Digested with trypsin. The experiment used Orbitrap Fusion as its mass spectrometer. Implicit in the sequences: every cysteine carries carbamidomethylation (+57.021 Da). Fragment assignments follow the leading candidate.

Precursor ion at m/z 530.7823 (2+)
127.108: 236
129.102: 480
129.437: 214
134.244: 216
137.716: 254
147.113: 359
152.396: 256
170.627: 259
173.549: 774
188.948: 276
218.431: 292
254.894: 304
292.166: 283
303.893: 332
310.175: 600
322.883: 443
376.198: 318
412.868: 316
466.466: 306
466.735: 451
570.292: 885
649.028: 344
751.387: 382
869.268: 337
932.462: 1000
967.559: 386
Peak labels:
y7+: 932.462
y4+: 570.292
y2+: 310.175
y1-H2O+: 129.102
y7++: 466.735
b6+: 751.387
y1+: 147.113
b6++: 376.198
y2-H2O+: 292.166
Putative peptide: KPQHPYYK (98%)
Molecular formula: C51H73N13O12
Theoretical neutral mass: 1059.5502 Da
Error: -0.1 ppm
Cleavages seen: 4 of 7
Residues whose order the peaks leave open: P2-H4, P5-Y6